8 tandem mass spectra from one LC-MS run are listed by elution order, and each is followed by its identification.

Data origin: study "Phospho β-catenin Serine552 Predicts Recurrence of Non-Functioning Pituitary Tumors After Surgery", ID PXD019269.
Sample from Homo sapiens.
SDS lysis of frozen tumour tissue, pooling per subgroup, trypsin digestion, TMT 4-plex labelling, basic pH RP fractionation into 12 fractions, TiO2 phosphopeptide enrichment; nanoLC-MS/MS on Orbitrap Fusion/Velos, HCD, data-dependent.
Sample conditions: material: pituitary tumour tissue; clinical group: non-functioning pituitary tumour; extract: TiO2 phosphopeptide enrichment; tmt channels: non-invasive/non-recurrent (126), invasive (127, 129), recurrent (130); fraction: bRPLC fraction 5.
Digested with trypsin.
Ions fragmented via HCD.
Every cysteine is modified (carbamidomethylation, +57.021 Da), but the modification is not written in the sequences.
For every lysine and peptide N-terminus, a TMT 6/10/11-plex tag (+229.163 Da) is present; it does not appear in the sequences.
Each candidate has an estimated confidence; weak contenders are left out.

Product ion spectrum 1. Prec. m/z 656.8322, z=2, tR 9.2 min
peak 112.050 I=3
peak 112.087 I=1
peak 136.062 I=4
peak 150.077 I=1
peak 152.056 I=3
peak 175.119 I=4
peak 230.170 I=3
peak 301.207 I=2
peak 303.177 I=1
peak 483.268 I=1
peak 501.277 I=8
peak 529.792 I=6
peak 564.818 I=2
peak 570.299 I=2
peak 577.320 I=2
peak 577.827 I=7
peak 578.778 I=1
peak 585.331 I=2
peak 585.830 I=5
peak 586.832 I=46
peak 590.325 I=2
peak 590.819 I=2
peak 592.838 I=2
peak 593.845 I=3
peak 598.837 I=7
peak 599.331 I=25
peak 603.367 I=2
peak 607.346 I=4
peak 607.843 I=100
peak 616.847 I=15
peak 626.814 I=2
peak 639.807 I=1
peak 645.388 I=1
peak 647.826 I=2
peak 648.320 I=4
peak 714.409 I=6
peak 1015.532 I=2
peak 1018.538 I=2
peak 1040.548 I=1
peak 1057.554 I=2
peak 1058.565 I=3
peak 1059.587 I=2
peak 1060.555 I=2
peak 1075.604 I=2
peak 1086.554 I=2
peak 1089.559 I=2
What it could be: {"ASTRS(ph)PTQR": "confident"}
Modified residues: phosphorylation on S5; Elemental formula: C47[13C]4H91N17[15N]O20P; Calculated mass: 1311.6499 Da; Explained intensity: 45%; Cleavages seen: 5 of 8; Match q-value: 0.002
Peak assignments: 112.087 = immonium R-NH3 | 175.119 = y1 | 230.170 = intact tag | 301.207 = b1 | 303.177 = y2 | 483.268 = y4-H2O | 501.277 = y4 | 570.299 = y5-H3PO4 | 607.843 = p-H3PO4++ | 645.388 = b4 | 647.826 = p-H2O++ | 648.320 = p-NH3++ | 714.409 = b5-H3PO4

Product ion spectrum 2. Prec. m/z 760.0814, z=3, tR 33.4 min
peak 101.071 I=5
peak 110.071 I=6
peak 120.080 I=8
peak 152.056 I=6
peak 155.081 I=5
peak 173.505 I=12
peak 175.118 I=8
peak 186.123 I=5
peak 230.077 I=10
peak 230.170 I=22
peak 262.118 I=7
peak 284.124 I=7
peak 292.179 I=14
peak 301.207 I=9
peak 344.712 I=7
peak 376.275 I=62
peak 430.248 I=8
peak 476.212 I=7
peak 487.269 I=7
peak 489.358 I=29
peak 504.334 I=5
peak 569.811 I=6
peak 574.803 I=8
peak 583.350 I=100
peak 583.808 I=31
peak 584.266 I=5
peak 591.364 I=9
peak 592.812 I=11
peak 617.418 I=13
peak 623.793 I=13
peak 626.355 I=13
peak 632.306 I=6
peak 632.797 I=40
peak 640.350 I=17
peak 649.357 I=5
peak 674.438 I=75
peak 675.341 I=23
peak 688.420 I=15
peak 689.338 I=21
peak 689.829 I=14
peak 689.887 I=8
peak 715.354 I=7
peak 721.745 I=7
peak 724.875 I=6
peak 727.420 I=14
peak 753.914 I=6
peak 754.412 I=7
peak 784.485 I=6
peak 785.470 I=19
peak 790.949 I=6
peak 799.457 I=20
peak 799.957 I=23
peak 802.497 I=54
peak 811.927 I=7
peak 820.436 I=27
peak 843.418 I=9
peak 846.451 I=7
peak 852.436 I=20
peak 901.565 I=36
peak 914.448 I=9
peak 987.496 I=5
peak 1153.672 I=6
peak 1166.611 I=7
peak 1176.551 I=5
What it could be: {"ARGS(ph)PPTSSNIVQGQIK": "confident"}
Modified residues: phosphorylation on S4; Elemental formula: C89[13C]8H167N26[15N]2O32P; Calculated mass: 2277.2248 Da; Explained intensity: 67%; Cleavages seen: 9 of 16
Peak assignments: 101.071 = immonium Q | 230.170 = intact tag | 292.179 = b4-H3PO4++ | 301.207 = b1 | 376.275 = y1 | 489.358 = y2 | 583.350 = b4-H3PO4 | 583.808 = b10-H3PO4++ | 584.266 = PPTSSN internal | 617.418 = y3 | 623.793 = b10-H2O++ | 632.797 = b10++ | 640.350 = b11-H3PO4++ | 674.438 = y4 | 689.338 = b11++ | 689.887 = b12-H3PO4++ | 727.420 = p-H3PO4+++ | 753.914 = b13-H3PO4++ | 754.412 = p-NH3+++ | 785.470 = y5-NH3 | 790.949 = y13-NH3++ | 799.457 = y13++ | 799.957 = y13++ iso1 | 802.497 = y5 | 846.451 = b15-H3PO4++ | 901.565 = y6 | 1166.611 = b10-H3PO4

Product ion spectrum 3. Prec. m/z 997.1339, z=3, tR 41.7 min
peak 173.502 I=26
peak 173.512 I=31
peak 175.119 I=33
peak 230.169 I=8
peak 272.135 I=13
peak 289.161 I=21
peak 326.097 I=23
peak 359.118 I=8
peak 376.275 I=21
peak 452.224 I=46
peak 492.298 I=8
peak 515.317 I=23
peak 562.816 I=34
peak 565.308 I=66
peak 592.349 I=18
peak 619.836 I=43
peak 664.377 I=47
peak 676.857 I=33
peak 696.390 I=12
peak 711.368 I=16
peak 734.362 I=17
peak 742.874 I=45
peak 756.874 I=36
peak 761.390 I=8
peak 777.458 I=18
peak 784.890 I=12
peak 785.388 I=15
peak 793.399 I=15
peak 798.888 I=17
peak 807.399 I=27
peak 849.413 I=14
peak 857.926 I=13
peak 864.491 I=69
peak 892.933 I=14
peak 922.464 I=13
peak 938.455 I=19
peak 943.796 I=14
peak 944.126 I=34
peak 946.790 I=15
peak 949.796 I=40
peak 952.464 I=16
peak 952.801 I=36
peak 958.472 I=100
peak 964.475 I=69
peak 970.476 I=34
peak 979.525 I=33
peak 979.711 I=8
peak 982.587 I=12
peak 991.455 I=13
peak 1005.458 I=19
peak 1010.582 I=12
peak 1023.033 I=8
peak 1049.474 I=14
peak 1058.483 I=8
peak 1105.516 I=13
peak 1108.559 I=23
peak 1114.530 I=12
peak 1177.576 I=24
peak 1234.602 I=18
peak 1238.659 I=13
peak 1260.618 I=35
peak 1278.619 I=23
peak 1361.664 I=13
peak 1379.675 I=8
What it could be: {"ERPTPSLNNNCTTS(ph)EDSLVLYNR": "confident"}
Modified residues: phosphorylation on S14; Elemental formula: C118[13C]4H199N35[15N]O47PS; Calculated mass: 2988.3851 Da; Explained intensity: 53%; Cleavages seen: 17 of 22; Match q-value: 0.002
Peak assignments: 175.119 = y1 | 230.169 = intact tag | 272.135 = y2-NH3 | 289.161 = y2 | 452.224 = y3 | 515.317 = b2 | 562.816 = b8++ | 565.308 = y4 | 619.836 = b9++ | 664.377 = y5 | 676.857 = b10++ | 696.390 = b4-NH3 | 756.874 = b11++ | 777.458 = y6 | 798.888 = b12-NH3++ | 807.399 = b12++ | 849.413 = b13-NH3++ | 857.926 = b13++ | 864.491 = y7 | 964.475 = p-H3PO4+++ | 979.525 = y8 | 982.587 = a7 | 991.455 = p-NH3+++ | 1010.582 = b7 | 1108.559 = y9 | 1114.530 = b18-H3PO4++ | 1177.576 = y10-H3PO4 | 1238.659 = b9 | 1278.619 = y11-H3PO4 | 1379.675 = y12-H3PO4

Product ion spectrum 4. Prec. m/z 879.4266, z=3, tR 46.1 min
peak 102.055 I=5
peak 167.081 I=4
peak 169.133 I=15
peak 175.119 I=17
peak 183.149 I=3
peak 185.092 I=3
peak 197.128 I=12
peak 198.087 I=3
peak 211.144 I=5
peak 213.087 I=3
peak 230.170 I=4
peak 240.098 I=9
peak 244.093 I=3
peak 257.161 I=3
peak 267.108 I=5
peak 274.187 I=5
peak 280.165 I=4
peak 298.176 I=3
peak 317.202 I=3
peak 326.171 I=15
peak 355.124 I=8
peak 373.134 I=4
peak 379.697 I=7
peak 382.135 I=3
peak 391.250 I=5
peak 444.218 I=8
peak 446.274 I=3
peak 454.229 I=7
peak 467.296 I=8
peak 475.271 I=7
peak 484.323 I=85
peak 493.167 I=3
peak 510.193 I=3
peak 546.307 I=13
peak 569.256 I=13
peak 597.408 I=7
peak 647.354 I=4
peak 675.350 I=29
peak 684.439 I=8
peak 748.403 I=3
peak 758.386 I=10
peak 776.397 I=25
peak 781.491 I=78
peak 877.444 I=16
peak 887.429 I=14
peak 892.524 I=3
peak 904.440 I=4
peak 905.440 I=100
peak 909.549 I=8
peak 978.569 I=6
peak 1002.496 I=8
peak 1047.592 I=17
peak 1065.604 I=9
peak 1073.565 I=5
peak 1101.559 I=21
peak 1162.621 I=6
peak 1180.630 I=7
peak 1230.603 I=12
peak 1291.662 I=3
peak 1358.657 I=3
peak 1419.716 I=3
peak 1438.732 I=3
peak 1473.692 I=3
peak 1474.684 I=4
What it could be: {"SGTAETEPVEQDSS(ph)QPSLPLVR": "probable", "SGTAETEPVEQDS(ph)SQPSLPLVR": "unlikely"}
Modified residues: phosphorylation on S14; Elemental formula: C105[13C]4H180N28[15N]O44P; Calculated mass: 2635.2581 Da; Explained intensity: 89%; Cleavages seen: 18 of 21; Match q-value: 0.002
Peak assignments (first sequence): 102.055 = immonium E | 167.081 = PS-H2O internal | 169.133 = PV-CO internal | 175.119 = y1 | 183.149 = LP-CO internal | 185.092 = PS internal | 197.128 = PV internal | 211.144 = LP internal | 230.170 = intact tag | 244.093 = QD internal | 257.161 = y2-NH3 | 274.187 = y2 | 280.165 = PSL-H2O internal | 298.176 = PSL internal | 317.202 = b1 | 326.171 = EPV internal | 355.124 = EQD-H2O internal | 373.134 = EQD internal | 391.250 = y7++ | 446.274 = y8-H2O++ | 454.229 = PVEQ internal | 467.296 = y4-NH3 | 475.271 = b3 | 484.323 = y4 | 546.307 = b4 | 569.256 = PVEQD internal | 597.408 = y5 | 647.354 = a5 | 675.350 = b5 | 684.439 = y6 | 748.403 = a6 | 758.386 = b6-H2O | 776.397 = b6 | 781.491 = y7 | 877.444 = a7 | 887.429 = b7-H2O | 892.524 = y8-NH3 | 905.440 = b7 | 909.549 = y8 | 978.569 = y9-H3PO4 | 1002.496 = b8 | 1065.604 = y10-H3PO4 | 1073.565 = a9 | 1101.559 = b9 | 1180.630 = y11-H3PO4 | 1230.603 = b10 | 1358.657 = b11 | 1473.692 = b12 | 1474.684 = b12 iso1

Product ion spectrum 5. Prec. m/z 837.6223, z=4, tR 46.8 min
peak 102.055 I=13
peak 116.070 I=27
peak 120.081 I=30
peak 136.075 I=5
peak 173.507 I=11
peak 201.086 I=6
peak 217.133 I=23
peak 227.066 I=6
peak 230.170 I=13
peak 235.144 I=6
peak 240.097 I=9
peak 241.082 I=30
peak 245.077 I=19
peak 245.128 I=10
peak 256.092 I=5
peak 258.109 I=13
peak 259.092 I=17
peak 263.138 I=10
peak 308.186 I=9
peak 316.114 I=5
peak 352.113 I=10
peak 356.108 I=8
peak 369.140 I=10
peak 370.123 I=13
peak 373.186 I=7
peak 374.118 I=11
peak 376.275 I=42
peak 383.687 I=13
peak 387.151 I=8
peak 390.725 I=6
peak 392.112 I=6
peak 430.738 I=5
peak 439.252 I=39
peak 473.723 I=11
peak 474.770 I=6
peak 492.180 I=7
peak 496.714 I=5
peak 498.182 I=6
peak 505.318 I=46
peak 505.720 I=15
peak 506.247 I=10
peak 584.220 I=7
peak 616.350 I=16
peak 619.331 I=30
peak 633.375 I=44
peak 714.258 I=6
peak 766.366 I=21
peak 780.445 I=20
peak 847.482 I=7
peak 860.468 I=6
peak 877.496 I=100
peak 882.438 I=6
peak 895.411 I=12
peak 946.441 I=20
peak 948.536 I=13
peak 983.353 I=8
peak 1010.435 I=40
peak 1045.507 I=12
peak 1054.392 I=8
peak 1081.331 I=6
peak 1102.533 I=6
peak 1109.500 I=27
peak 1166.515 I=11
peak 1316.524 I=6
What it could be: {"EM(ox)LM(ox)EDVGSEEEQEEEDEAPFQEK": "confident"}
Modified residues: oxidation on M2 and oxidation on M4; Elemental formula: C133[13C]8H217N29[15N]2O58S2; Calculated mass: 3346.4634 Da; Explained intensity: 80%; Cleavages seen: 13 of 23; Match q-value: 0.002
Peak assignments: 102.055 = immonium E | 120.081 = immonium F | 201.086 = EA internal | 217.133 = PF-CO internal | 227.066 = ED-H2O internal | 230.170 = intact tag | 240.097 = EQ-H2O internal | 241.082 = EE-H2O internal | 245.077 = ED internal | 245.128 = PF internal | 258.109 = EQ internal | 259.092 = EE internal | 308.186 = y3-H2O++ | 316.114 = DEA internal | 356.108 = EED-H2O internal | 369.140 = EEQ-H2O internal | 373.186 = PFQ internal | 374.118 = EED internal | 376.275 = y1 | 387.151 = EEQ internal | 390.725 = y4++ | 392.112 = M(ox)ED internal | 430.738 = y5-NH3++ | 439.252 = y5++ | 474.770 = y6++ | 505.318 = y2 | 506.247 = b2 | 616.350 = y3-NH3 | 619.331 = b3 | 633.375 = y3 | 766.366 = b4 | 780.445 = y4 | 860.468 = y5-NH3 | 877.496 = y5 | 895.411 = b5 | 946.441 = b6-CH4SO | 948.536 = y6 | 1010.435 = b6 | 1045.507 = b7-CH4SO | 1102.533 = b8-CH4SO | 1109.500 = b7 | 1166.515 = b8

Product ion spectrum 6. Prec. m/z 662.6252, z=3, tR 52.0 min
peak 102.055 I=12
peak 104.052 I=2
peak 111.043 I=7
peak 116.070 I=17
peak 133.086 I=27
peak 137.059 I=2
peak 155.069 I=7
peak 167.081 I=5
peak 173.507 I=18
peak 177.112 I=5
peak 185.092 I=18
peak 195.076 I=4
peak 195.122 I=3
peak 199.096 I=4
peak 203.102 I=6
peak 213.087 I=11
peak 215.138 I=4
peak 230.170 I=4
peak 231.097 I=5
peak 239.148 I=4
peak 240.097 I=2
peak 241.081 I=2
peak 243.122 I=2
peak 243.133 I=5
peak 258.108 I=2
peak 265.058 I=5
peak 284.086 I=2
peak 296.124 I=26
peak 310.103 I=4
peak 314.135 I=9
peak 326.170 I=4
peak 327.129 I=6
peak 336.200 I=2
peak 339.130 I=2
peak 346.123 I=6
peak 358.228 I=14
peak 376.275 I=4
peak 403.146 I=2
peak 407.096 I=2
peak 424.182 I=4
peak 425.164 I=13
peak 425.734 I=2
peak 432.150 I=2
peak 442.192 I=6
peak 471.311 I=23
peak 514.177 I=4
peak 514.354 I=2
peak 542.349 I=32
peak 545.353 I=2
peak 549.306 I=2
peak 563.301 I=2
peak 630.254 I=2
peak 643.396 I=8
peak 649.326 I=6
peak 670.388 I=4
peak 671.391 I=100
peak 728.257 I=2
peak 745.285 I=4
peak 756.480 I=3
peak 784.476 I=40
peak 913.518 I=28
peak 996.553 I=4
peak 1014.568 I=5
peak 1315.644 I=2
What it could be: {"QLAELETEDGMQES(ph)P": "probable", "QLAELET(ph)EDGMQESP": "unlikely"}
Modified residues: phosphorylation on S14; Elemental formula: C76[13C]4H130N18[15N]O35PS; Calculated mass: 1984.8540 Da; Explained intensity: 67%; Cleavages seen: 8 of 14; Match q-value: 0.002
Peak assignments (first sequence): 102.055 = immonium E | 104.052 = immonium M | 116.070 = y1 | 185.092 = y2-H3PO4 | 203.102 = ET-CO internal | 213.087 = ET-H2O internal | 215.138 = EL-CO internal | 230.170 = intact tag | 231.097 = ET internal | 240.097 = QE-H2O internal | 243.133 = EL internal | 258.108 = QE internal | 265.058 = y2-H2O | 314.135 = y3-H3PO4 | 346.123 = TED internal | 358.228 = b1 | 403.146 = TEDG internal | 442.192 = y4-H3PO4 | 471.311 = b2 | 514.354 = a3 | 542.349 = b3 | 630.254 = y6-H3PO4 | 643.396 = a4 | 671.391 = b4 | 745.285 = y7-H3PO4 | 756.480 = a5 | 784.476 = b5 | 913.518 = b6 | 996.553 = b7-H2O | 1014.568 = b7

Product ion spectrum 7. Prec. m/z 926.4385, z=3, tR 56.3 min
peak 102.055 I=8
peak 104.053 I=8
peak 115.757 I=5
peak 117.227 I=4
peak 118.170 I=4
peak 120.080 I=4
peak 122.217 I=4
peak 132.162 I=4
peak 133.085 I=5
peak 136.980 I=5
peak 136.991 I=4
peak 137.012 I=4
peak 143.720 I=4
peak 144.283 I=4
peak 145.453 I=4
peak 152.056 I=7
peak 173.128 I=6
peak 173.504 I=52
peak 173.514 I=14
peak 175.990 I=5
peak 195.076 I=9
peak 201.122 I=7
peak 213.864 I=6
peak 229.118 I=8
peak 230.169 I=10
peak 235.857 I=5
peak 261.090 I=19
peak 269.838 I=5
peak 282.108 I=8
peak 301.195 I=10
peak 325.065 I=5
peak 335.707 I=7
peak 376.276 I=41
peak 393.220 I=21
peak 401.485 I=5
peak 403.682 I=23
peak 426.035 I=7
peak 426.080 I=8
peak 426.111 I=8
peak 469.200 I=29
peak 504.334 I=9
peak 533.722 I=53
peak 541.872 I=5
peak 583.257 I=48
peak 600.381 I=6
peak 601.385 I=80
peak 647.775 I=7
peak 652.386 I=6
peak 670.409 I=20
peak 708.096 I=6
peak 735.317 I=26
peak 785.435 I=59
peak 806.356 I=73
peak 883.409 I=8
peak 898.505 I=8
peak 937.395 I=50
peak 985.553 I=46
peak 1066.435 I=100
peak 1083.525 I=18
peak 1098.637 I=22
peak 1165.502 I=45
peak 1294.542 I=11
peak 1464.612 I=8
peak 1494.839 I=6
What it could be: {"ECSEAMEVETSVISIDS(ph)PQK": "confident"}
Modified residues: phosphorylation on S17; Elemental formula: C107[13C]8H192N25[15N]2O45PS2; Calculated mass: 2776.2954 Da; Explained intensity: 65%; Cleavages seen: 11 of 19; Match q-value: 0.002
Peak assignments: 102.055 = immonium E | 104.053 = immonium M | 173.128 = IS-CO internal | 201.122 = IS internal | 229.118 = EV internal | 230.169 = intact tag | 261.090 = ME internal | 301.195 = y3++ | 335.707 = y4-H3PO4++ | 376.276 = y1 | 393.220 = y5-H3PO4++ | 504.334 = y2 | 601.385 = y3 | 670.409 = y4-H3PO4 | 735.317 = b4 | 785.435 = y5-H3PO4 | 806.356 = b5 | 883.409 = y5 | 898.505 = y6-H3PO4 | 937.395 = b6 | 985.553 = y7-H3PO4 | 1066.435 = b7 | 1083.525 = y7 | 1098.637 = y8-H3PO4 | 1165.502 = b8 | 1294.542 = b9 | 1464.612 = b11-H2O

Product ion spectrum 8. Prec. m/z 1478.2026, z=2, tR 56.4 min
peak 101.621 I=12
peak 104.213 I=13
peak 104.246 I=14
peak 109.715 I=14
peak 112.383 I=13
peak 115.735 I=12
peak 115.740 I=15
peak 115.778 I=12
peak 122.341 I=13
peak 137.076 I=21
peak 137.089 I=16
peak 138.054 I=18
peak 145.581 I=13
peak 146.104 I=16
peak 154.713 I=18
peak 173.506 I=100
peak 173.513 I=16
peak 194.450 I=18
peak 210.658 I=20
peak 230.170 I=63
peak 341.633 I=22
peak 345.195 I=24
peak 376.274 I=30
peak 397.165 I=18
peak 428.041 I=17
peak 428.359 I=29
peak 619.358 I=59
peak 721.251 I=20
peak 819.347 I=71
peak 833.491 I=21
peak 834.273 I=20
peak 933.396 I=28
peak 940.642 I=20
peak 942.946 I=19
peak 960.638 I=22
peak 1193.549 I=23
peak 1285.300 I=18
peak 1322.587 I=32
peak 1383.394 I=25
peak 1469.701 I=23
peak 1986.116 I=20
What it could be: {"DNMNDNFLEGEEENELTLNEK": "probable"}
Modified residues: only the fixed ones; Elemental formula: C118[13C]8H197N29[15N]2O48S; Calculated mass: 2954.3857 Da; Explained intensity: 35%; Cleavages seen: 8 of 20; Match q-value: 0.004
Peak assignments: 230.170 = intact tag | 345.195 = b1 | 376.274 = y1 | 619.358 = y3 | 819.347 = b5 | 833.491 = y5 | 933.396 = b6 | 1193.549 = b8 | 1322.587 = b9